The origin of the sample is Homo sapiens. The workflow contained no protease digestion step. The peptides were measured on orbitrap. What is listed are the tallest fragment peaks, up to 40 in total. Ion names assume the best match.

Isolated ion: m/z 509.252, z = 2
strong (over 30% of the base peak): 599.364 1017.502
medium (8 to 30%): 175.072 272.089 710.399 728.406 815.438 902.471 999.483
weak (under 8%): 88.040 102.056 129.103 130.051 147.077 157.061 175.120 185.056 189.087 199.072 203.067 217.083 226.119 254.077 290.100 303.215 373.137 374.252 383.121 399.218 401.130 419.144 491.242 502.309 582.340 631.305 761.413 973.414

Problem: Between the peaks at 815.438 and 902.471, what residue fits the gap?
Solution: Difference 87.033, in line with serine (S) (residue mass 87.032).

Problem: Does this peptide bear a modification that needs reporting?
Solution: No.

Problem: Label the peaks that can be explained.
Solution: 88.04 [a1], 102.06 [imm. E], 175.07 [a2], 175.12 [y1], 185.06 [b2-H2O], 189.09 [internal SE-CO], 199.07 [internal SE-H2O], 203.07 [b2], 217.08 [internal SE], 226.12 [internal PQ], 272.09 [b3-H2O], 290.10 [b3], 303.22 [y2], 374.25 [y3], 399.22 [y7-H2O^2], 401.13 [b4-H2O], 419.14 [b4], 502.31 [y4], 582.34 [y5-NH3], 599.36 [y5], 710.40 [y6-H2O], 728.41 [y6], 815.44 [y7], 902.47 [y8], 1017.50 [p]

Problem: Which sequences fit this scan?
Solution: DSSEPQAKR - 0.99

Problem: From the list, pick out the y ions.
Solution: y1, y2, y3, y4, y5, y6, y7 and y8.

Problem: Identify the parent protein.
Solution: Transcription factor RFX3 (RFX3, P48380), residues 686 to 694.